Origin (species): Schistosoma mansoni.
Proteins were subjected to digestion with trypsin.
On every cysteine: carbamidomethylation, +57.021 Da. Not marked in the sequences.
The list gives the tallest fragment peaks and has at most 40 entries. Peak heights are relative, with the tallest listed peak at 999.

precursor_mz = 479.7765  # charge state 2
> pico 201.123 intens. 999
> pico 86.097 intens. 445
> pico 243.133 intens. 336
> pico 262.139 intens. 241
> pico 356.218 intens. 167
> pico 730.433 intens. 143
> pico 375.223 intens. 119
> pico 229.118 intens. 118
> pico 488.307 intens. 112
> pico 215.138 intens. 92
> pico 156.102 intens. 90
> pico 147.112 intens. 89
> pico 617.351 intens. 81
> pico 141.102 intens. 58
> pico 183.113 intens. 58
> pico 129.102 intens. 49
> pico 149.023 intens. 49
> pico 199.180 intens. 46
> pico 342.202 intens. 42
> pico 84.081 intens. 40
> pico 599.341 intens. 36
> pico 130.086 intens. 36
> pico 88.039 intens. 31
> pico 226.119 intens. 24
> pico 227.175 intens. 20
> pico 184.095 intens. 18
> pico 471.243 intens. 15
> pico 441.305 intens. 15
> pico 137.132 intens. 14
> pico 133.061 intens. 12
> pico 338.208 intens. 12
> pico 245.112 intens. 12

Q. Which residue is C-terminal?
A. K = lysine.

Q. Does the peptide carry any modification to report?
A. Negative.

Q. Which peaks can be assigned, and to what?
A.
201.123: a2
86.097: Imm-L/I
243.133: int LE
262.139: y2
356.218: int ILE
730.433: y6
375.223: y3
229.118: b2
488.307: y4
215.138: int LE-CO
147.112: y1
617.351: y5
129.102: y1-H2O
199.180: int IL-CO
342.202: b3
84.081: Imm-K-NH3
599.341: y5-H2O
130.086: y1-NH3
88.039: a1
227.175: int IL
471.243: b4
338.208: int ILE-H2O
245.112: y2-NH3

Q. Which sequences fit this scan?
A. DILELIDK
Conf.: 0.99
Could also be: -